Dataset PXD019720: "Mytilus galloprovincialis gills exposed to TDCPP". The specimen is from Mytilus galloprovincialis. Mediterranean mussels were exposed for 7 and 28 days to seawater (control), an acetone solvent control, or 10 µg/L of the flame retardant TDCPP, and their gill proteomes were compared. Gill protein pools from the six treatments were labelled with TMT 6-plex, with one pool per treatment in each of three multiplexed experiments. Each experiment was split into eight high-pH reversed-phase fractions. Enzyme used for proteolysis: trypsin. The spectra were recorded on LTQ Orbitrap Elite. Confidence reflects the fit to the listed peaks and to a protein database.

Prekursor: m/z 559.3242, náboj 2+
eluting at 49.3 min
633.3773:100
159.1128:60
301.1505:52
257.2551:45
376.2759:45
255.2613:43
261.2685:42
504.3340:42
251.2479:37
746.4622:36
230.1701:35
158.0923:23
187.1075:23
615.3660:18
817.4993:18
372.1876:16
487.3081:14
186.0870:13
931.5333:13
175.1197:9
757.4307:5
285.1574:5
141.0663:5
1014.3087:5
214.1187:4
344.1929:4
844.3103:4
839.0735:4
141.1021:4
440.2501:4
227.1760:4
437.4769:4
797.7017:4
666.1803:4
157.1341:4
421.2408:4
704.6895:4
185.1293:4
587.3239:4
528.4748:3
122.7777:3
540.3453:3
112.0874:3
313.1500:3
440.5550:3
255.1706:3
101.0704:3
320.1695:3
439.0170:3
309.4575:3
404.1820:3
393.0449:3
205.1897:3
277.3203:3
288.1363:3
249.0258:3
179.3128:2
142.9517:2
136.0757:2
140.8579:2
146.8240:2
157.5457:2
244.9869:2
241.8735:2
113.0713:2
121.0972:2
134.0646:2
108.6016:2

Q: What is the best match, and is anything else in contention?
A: SVNAIEQK[TMT6plex] [0.99]

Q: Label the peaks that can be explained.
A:
633.3773 y3
159.1128 a2
301.1505 b3
376.2759 y1
504.3340 y2
746.4622 y4
230.1701 cleaved tag
158.0923 internal NA-CO
187.1075 b2
615.3660 y3-H2O
817.4993 y5
372.1876 b4
487.3081 y2-NH3
186.0870 internal NA
931.5333 y6
285.1574 internal VNA
214.1187 internal VN
344.1929 a4
157.1341 internal AI-CO
185.1293 internal AI
101.0704 immonium Q

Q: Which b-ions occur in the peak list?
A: b2, b3 and b4.